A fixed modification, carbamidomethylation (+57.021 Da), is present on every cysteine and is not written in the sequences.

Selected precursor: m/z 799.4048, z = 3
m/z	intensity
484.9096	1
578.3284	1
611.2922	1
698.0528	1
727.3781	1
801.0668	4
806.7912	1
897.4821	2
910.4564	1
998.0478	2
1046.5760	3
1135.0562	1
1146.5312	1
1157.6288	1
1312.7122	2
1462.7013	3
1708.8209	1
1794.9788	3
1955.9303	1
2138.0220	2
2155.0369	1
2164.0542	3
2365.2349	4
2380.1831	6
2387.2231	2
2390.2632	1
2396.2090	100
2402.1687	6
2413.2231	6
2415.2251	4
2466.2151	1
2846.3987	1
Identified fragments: y5 = 578.3284, b10 2+ = 611.2922, y10-H2O = 1157.6288, y11 = 1312.7122, b12 = 1462.7013, y18-NH3 = 2138.0220, y18 = 2155.0369, parent = 2396.2090
Top hit: KIN(-nh3)ESTQNWHQLENIGNFIK
Conf.: 15%
Other candidates: KINESTQN(-nh3)WHQLENIGNFIK - 15%; KINESTQ(-nh3)NWHQLENIGNFIK - 5%
Same sequence; the site is what is uncertain.

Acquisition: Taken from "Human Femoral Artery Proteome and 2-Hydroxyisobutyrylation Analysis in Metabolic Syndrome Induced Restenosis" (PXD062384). Biological source: Homo sapiens. The protease here was trypsin. Which instrument? timsTOF Pro. Processing: isotope clusters collapsed and converted to charge 1; other peaks left as measured.